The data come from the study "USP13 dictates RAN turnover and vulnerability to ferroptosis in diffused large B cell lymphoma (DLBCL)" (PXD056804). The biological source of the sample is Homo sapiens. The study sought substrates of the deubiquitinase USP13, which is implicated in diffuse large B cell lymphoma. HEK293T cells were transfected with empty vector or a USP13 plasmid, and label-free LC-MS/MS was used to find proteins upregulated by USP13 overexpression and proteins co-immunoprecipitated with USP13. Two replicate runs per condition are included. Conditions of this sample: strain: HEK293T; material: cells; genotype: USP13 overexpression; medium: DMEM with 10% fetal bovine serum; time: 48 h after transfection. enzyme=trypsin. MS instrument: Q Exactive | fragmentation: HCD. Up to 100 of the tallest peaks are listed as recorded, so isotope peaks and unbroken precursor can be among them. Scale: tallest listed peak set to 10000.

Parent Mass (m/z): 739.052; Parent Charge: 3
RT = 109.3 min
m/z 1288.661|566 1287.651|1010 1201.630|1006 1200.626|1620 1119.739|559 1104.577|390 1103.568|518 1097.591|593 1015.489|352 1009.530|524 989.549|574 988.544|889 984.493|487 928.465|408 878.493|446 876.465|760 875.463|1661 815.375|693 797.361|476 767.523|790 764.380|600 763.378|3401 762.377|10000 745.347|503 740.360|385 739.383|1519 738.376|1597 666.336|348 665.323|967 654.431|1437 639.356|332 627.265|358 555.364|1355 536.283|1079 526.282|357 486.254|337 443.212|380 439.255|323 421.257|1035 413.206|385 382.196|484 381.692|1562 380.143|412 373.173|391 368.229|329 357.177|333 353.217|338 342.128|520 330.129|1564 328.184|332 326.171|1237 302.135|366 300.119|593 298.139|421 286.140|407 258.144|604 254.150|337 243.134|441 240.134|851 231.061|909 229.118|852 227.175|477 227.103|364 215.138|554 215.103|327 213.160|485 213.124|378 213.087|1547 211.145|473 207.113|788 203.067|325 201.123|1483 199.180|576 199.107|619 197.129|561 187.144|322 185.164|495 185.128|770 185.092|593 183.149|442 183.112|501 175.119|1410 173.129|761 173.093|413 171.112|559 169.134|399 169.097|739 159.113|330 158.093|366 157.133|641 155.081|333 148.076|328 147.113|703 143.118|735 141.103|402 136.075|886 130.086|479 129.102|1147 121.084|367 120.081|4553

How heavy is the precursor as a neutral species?
Subtract 1.00728 from the m/z and multiply the result by 3: 2214.134 Da.

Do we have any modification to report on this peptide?
Yes, it carries deamidation on N1.

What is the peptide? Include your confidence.
N[Deamidated]DVLDSLGISPDLLPEDFVR
Match confidence: confident

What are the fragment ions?
175.119 is y1, 421.257 is y3, 536.283 is y4, 665.323 is y5, 762.377 is y6, 381.692 is y6^2, 875.463 is y7, 988.544 is y8, 1103.568 is y9, 1200.626 is y10, 1287.651 is y11, 231.061 is b2, 330.129 is b3, 443.212 is b4, 815.375 is b8, 928.465 is b9, 1015.489 is b10, 158.093 is y1-NH3, 745.347 is y6-NH3, 373.173 is y6-NH3^2, 627.265 is b6-H2O, 797.361 is b8-H2O, 203.067 is a2, 302.135 is a3, 143.118 is internal LG-CO, 171.112 is internal LG, 173.129 is internal SL-CO, 183.112 is internal SL-H2O, 183.149 is internal LP-CO, 185.092 is internal SP, 185.164 is internal VL-CO, 199.107 is internal PE-CO, 199.180 is internal LL-CO, 201.123 is internal SL, 211.145 is internal LP, 213.087 is internal PD, 213.160 is internal VL, 215.103 is internal DV, 227.103 is internal PE, 227.175 is internal LL, 229.118 is internal LD, 240.134 is internal SLG-H2O, 258.144 is internal SLG, 300.119 is internal SPD, 326.171 is internal PDL, 328.184 is internal DVL, 342.128 is internal PED, 413.206 is internal ISPD, 439.255 is internal PDLL, 120.081 is imm. F, 121.084 is imm. F 13C, 382.196 is y6^2 13C, 763.378 is y6 13C, 764.380 is y6 13C2, 876.465 is y7 13C, 989.549 is y8 13C, 1104.577 is y9 13C, 1201.630 is y10 13C, 1288.661 is y11 13C